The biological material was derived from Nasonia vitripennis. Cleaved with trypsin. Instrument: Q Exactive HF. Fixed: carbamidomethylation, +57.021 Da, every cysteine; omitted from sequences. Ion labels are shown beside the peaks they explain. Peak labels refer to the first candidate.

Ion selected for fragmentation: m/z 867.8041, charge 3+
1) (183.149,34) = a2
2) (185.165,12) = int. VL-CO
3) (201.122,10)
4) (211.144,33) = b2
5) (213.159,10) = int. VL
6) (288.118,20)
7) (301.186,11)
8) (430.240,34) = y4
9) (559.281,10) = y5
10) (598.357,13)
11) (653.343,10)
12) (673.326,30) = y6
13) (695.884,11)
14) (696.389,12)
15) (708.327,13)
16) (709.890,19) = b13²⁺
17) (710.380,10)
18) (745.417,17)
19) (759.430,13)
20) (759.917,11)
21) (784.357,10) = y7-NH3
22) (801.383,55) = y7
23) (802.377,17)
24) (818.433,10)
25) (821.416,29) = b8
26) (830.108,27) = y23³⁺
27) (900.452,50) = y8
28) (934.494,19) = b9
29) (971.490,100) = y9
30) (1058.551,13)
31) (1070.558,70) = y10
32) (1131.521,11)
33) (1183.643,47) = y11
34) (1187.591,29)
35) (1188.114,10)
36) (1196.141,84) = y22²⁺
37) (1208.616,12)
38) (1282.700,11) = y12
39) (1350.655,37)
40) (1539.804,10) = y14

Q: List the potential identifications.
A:
#1 IPPEGQAQLKEQVLVAVQNEPSAR, 0.99